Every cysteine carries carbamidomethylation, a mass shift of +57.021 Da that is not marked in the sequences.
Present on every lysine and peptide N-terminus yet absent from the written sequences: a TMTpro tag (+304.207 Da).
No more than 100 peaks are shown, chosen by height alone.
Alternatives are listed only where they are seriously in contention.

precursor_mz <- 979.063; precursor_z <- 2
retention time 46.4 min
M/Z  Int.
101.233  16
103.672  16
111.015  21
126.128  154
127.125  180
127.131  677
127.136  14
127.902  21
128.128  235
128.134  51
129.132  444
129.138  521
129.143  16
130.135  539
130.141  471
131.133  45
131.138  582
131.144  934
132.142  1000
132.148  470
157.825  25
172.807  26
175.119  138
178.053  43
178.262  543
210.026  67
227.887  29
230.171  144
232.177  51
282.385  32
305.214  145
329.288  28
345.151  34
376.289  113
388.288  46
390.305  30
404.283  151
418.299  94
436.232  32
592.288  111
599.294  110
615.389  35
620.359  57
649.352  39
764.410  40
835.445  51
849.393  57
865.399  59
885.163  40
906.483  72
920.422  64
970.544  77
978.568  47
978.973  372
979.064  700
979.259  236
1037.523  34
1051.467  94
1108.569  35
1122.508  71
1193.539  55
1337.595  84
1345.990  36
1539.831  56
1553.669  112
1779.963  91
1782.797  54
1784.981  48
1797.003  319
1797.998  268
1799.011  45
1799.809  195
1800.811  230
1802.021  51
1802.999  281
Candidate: LLEKHEYNFR
Certainty: 0.99
Elemental formula: C78[13C]14H143N19[15N]4O23
Calculated monoisotopic mass: 1956.1078 Da
Share of listed intensity explained: 63%
Backbone bonds with an ion: 7 of 9
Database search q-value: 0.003
Order not shown by the fragments: L2-E3, N8-F9
Peak assignments: 126.128 is reporter, 127.125 is reporter, 127.131 is reporter, 127.136 is reporter, 128.128 is reporter, 128.134 is reporter, 129.132 is reporter, 129.138 is reporter, 129.143 is reporter, 130.135 is reporter, 130.141 is reporter, 131.133 is reporter, 131.138 is reporter, 131.144 is reporter, 132.142 is reporter, 132.148 is reporter, 175.119 is y1+, 305.214 is tag ion, 390.305 is a1+, 418.299 is b1+, 436.232 is y3+, 599.294 is y4+, 615.389 is b5++, 649.352 is y7++, 865.399 is y6+, 970.544 is precursor-NH3++, 979.064 is precursor++, 1539.831 is y9+

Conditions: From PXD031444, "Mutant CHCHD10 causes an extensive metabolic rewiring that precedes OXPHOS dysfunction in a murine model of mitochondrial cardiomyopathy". The sample material stems from Mus musculus. Recorded for this sample: material: heart. Cleavage enzyme: trypsin. These are HCD spectra acquired on Orbitrap Fusion Lumos.